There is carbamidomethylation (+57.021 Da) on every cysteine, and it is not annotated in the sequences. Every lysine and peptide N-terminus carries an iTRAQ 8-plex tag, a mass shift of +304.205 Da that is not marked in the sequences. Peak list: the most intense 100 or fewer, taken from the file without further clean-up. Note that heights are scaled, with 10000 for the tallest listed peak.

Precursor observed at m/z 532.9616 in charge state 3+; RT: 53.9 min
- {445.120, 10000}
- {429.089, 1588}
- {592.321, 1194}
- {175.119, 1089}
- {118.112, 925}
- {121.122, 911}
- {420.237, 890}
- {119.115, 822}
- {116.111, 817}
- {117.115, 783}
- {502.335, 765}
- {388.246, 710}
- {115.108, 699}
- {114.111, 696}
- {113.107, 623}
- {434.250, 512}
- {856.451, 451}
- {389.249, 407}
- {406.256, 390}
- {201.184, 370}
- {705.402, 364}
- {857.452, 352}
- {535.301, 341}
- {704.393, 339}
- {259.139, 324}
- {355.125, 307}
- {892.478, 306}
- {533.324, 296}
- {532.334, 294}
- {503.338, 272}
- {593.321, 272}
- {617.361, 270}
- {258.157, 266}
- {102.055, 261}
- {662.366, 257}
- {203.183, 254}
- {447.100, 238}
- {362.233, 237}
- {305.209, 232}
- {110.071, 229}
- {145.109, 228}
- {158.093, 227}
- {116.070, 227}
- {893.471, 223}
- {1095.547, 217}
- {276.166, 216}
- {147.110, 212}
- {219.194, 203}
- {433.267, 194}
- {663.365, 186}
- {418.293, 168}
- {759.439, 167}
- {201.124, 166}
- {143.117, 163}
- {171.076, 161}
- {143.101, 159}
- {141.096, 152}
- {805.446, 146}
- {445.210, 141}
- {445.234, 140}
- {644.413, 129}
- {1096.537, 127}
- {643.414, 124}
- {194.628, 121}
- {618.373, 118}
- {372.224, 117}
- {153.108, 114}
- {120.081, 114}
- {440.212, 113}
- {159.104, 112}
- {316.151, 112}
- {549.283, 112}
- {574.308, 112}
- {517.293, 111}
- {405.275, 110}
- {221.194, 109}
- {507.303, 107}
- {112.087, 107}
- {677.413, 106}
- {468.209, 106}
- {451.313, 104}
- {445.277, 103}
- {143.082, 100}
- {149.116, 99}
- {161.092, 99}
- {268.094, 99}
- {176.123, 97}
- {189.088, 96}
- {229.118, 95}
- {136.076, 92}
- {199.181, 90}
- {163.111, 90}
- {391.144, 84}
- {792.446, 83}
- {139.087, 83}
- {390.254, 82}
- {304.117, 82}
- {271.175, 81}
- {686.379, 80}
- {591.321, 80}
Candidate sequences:
  TEGISTSDIITR, probability 99%
PTMs: only the fixed ones
Calculated mass: 1595.8673 Da
Precursor mass error: -2.7 ppm
Matched intensity: 40%
Bonds covered: 10 of 11
Neutral mass: 1595.863 Da
Residues whose order the peaks leave open: none
Peak assignments: 175.119 (y1); 276.166 (y2); 502.335 (y4); 617.361 (y5); 704.393 (y6); 805.446 (y7); 892.478 (y8); 406.256 (b1); 535.301 (b2); 592.321 (b3); 705.402 (b4); 792.446 (b5); 1095.547 (b8); 158.093 (y1-17); 258.157 (y2-18); 259.139 (y2-17); 372.224 (y3-17); 686.379 (y6-18); 517.293 (b2-18); 574.308 (b3-18); 507.303 (a2); 677.413 (a4); 304.117 (TSD internal); 316.151 (SDI internal); 391.144 (STSD internal); 102.055 (immonium E); 112.087 (immonium R-17); 305.209 (cleaved tag); 113.107 (reporter); 114.111 (reporter); 115.108 (reporter); 116.111 (reporter); 117.115 (reporter); 118.112 (reporter); 119.115 (reporter); 121.122 (reporter); 176.123 (y1 isotope); 503.338 (y4 isotope); 593.321 (b3 isotope); 618.373 (y5 isotope); 893.471 (y8 isotope); 1096.537 (b8 isotope)

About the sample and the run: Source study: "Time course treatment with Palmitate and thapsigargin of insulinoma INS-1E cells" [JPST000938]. Sample organism: Rattus rattus. Cleaved with trypsin. Mass spectrometer LTQ Orbitrap Velos, fragmentation HCD.